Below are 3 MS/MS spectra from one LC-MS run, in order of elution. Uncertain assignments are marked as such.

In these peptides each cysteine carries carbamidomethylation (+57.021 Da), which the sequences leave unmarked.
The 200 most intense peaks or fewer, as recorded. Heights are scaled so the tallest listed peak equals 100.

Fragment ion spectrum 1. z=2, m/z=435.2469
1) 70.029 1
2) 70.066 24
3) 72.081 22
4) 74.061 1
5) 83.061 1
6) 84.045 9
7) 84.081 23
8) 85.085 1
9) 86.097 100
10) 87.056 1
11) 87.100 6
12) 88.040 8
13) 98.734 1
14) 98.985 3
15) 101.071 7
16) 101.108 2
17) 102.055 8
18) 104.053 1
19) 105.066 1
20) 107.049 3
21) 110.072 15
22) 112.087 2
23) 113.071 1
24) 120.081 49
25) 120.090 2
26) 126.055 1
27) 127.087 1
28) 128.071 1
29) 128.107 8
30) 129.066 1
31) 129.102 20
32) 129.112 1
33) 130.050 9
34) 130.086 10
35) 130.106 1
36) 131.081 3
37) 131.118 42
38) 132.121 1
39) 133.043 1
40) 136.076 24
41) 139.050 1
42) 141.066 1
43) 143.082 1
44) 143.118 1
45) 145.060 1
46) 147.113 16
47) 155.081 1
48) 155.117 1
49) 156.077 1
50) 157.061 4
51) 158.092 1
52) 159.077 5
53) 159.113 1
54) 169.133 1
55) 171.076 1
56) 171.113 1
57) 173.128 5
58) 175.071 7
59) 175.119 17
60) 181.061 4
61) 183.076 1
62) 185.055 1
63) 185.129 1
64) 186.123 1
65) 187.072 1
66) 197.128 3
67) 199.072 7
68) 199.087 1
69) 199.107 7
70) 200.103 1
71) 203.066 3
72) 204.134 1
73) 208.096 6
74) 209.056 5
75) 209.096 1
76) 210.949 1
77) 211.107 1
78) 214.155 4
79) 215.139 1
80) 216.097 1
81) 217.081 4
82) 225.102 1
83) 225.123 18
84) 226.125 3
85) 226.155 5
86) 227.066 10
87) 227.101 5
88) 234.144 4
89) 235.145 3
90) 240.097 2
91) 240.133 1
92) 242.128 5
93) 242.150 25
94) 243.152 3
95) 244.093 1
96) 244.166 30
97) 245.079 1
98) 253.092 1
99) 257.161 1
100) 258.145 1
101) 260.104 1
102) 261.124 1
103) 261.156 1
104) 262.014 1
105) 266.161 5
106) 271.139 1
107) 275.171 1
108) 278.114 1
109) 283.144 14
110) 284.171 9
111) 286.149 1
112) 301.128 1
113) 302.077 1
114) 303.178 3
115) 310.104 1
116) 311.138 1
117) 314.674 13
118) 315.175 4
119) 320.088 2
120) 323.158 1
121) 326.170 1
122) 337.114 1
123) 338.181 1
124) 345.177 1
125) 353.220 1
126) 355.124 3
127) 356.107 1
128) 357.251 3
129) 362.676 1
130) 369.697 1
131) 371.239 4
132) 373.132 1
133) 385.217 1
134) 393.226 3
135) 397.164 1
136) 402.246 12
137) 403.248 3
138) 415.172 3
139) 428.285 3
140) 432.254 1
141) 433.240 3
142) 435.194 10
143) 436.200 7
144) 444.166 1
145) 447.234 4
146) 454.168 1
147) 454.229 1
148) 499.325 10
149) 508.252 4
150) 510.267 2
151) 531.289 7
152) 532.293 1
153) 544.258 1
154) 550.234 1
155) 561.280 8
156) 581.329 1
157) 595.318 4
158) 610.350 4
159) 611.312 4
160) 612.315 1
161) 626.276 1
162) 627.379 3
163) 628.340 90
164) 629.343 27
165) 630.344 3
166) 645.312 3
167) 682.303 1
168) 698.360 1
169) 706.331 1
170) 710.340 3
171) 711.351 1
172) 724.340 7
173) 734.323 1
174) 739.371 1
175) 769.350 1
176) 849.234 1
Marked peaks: 175.12: y1, 303.18: y2, 402.25: y3, 531.29: y4, 628.34: y5, 314.67: y5²⁺, 242.15: b2, 158.09: y1-NH3, 286.15: y2-NH3, 385.22: y3-NH3, 611.31: y5-NH3, 739.37: y6-NH3, 369.70: y6-H2O²⁺, 225.12: b2-NH3, 214.16: a2, 326.17: PEV internal, 454.23: QPEV internal, 70.07: Imm-P, 72.08: Imm-V, 84.05: Imm-E-H2O, 86.10: Imm-L/I, 101.07: Imm-Q, 102.06: Imm-E, 112.09: Imm-R-NH3, 87.10: Imm-L/I isotope, 226.13: b2-NH3 isotope, 243.15: b2 isotope, 315.18: y5²⁺ isotope, 403.25: y3 isotope, 532.29: y4 isotope, 612.32: y5-NH3 isotope, 629.34: y5 isotope, 630.34: y5 2nd isotope
Assignment: LQPEVQR, medium, 80%

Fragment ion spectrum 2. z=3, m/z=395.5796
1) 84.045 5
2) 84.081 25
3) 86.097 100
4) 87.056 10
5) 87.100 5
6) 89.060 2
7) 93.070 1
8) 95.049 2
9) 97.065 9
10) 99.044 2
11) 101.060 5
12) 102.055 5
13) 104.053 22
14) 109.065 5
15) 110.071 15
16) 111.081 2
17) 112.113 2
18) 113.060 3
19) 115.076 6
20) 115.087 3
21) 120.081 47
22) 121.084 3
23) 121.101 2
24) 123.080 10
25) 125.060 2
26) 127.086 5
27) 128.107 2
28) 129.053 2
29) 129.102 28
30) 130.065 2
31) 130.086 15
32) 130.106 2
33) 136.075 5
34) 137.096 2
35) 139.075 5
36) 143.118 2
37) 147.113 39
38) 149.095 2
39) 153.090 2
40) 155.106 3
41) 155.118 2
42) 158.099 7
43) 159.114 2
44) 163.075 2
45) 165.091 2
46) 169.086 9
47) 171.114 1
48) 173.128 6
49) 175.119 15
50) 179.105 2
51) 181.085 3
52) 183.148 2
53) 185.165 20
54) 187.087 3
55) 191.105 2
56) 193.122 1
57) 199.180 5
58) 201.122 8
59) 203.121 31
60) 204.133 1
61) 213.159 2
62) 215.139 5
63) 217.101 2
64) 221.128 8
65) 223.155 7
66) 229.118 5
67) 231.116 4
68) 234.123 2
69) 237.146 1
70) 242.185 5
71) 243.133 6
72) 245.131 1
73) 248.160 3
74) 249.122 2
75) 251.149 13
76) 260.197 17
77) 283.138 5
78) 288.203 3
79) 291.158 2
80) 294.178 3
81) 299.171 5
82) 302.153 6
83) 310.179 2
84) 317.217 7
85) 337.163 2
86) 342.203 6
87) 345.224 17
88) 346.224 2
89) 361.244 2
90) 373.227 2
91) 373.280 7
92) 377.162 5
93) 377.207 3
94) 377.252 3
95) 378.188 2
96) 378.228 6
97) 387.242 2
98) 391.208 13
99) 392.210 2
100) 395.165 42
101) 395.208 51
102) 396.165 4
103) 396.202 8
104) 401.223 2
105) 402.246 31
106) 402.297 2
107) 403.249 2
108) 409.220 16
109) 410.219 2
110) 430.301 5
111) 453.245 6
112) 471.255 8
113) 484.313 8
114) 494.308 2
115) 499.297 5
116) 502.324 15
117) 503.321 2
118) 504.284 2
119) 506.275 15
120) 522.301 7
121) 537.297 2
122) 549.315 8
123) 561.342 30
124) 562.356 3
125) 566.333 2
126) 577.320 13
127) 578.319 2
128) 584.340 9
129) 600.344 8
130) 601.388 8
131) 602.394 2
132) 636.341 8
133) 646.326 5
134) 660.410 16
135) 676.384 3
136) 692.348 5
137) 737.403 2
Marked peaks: 147.11: y1, 204.13: y2, 317.22: y3, 159.11: y3²⁺, 215.14: b2, 499.30: b4, 129.10: y1-H2O, 130.09: y1-NH3, 84.05: Imm-Q-NH3, 84.08: Imm-K-NH3, 86.10: Imm-L/I, 87.06: Imm-N, 87.10: Imm-L/I isotope, 130.11: y1-H2O isotope
Assignment: TIQRNRVLGK, very low, 25%

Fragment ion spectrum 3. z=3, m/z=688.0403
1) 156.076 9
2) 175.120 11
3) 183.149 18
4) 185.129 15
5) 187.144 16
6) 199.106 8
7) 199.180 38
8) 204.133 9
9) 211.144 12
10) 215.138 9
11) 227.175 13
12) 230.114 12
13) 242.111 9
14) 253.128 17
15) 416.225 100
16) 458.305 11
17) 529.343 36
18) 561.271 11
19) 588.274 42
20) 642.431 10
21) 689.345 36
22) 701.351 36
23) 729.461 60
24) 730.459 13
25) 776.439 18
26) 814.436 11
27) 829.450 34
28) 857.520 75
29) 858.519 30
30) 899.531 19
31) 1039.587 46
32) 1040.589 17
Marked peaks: 175.12: y1, 416.23: y4, 588.27: y6, 701.35: y7, 814.44: y8, 776.44: b8, 242.11: PSG internal
Assignment: AGHNVIALVGGSTALLGDPSGR, fairly high, 90%

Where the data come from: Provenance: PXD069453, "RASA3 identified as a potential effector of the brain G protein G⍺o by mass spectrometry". The material is from Mus musculus. Sample conditions: material: whole brain lysate immunoprecipitate; treatment: anti-Gαo IP, GTPγS; dose: 100 µM nucleotide; extract: gel plug in-gel tryptic digest. The proteins were cleaved with trypsin. Source instrument: Q Exactive Plus.